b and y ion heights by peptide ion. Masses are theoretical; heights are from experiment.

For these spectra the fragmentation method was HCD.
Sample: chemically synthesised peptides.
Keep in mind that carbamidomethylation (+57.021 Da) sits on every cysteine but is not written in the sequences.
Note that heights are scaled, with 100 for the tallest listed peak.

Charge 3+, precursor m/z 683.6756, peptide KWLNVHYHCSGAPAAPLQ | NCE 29
147.076 83 y1
260.160 19 y2
357.213 68 y3
428.250 5 y4
619.798 3 b9^2
641.377 2 b5
663.314 5 b10^2
691.825 6 b11^2
727.343 76 b12^2
775.870 12 b13^2
778.436 2 b6
811.381 55 y15^2
811.388 55 b14^2
846.907 100 b15^2
895.433 10 b16^2
951.975 14 b17^2
1078.558 4 b8
1238.589 3 b9
1453.679 5 b12

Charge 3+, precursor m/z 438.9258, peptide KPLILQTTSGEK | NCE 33
147.113 25 y1
210.608 1 y4^2
226.155 13 b2
261.132 1 y5^2
276.155 7 y2
333.177 23 y3
339.239 31 b3
420.209 53 y4
452.323 100 b4
521.257 38 y5
565.407 45 b5
584.832 2 b11^2
622.304 50 y6
693.466 8 b6
750.363 6 y7
794.513 2 b7

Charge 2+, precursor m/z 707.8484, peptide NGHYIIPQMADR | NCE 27
175.119 20 y1
309.131 48 b3
472.194 39 b4
585.278 42 b5
620.282 4 y5
622.316 60 y10^2
650.827 9 y11^2
698.362 60 b6
717.335 100 y6
830.419 49 y7
943.503 59 y8
1106.566 55 y9
1240.578 3 b11
1300.647 3 y11

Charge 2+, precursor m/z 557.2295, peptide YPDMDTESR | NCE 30
175.119 2 y1
261.123 7 b2
262.151 12 y2
376.150 6 b3
391.194 2 y3
475.698 100 y8^2
492.241 14 y4
507.191 1 b4
607.268 17 y5
622.218 1 b5
738.309 27 y6
852.308 1 b7
853.336 54 y7
950.388 25 y8

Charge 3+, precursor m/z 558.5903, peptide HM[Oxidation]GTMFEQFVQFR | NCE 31
175.119 14 y1
222.089 1 b4^2
275.161 5 y4^2
285.102 11 b2
322.187 26 y2
348.695 3 y5^2
361.143 4 b6^2
425.665 8 b7^2
443.171 18 b4
450.246 62 y3
489.694 2 b8^2
549.314 86 y4
563.228 2 b9^2
574.211 78 b5
696.383 100 y5
721.280 58 b6
824.441 45 y6
850.322 23 b7
953.484 13 y7
978.381 22 b8
1100.552 1 y8
1125.449 5 b9

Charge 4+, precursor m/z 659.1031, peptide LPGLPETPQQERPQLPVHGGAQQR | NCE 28
175.119 1 y1
211.144 4 b2
268.166 26 b3
303.178 2 y2
308.662 1 y6^2
377.191 10 y7^2
381.250 14 b4
431.236 1 y3
475.252 4 y9^2
478.302 1 b5
481.936 1 y13^3
531.794 1 y10^2
559.295 2 y5
607.345 1 b6
616.316 12 y6
642.673 8 y17^3
644.349 1 y12^2
673.365 2 b18^3
676.356 8 y18^3
692.373 1 b19^3
708.393 1 b7
719.370 2 y19^3
722.400 1 y13^2
751.721 100 y20^3
753.375 4 y7
786.412 2 b14^2
786.921 2 y14^2
789.416 2 y21^3
808.423 4 y22^3
820.431 1 b23^3
840.774 2 y23^3
842.954 3 b15^2
850.951 1 y15^2
852.443 1 y8
914.980 1 y16^2
941.015 4 b17^2
949.496 2 y9
963.506 11 y17^2
1014.030 4 y18^2
1078.551 2 y19^2
1127.078 2 y20^2

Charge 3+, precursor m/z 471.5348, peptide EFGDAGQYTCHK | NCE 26
147.113 3 y1
273.129 1 y4^2
277.118 2 b2
284.172 4 y2
354.660 3 y5^2
418.690 3 y6^2
444.202 5 y3
447.200 34 y7^2
482.719 56 y8^2
520.204 1 b5
540.232 17 y9^2
545.250 13 y4
568.743 100 y10^2
642.277 5 y11^2
705.284 1 b7
708.313 24 y5
836.372 3 y6
893.393 7 y7
964.431 2 y8

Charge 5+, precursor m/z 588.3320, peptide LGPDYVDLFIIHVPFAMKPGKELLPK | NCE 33
147.113 9 y1
171.113 9 b2
244.166 100 y2
262.169 4 y7^3
268.166 1 b3
357.250 6 y3
364.239 27 y6^2
383.193 21 b4
404.578 1 y11^3
441.276 39 y8^2
470.334 6 y4
485.951 18 y13^3
505.324 9 y9^2
518.974 1 y14^3
546.256 51 b5
564.660 26 y15^3
570.844 4 y10^2
602.355 25 y16^3
606.363 12 y11^2
640.050 21 y17^3
645.324 11 b6
679.897 8 y12^2
689.073 38 y18^3
692.369 2 b12^2
726.767 7 y19^3
728.423 81 y13^2
741.903 1 b13^2
760.351 35 b7
765.110 15 y20^3
777.957 23 y14^2
784.493 4 y7
798.132 3 y21^3
846.487 19 y15^2
873.435 7 b8
881.545 52 y8
903.029 10 y16^2
959.571 4 y17^2
1009.640 4 y9
1020.504 3 b9
1033.105 2 y18^2
1140.681 2 y10
1147.161 1 y20^2
1211.718 1 y11
1412.777 1 y25^2
1455.839 13 y13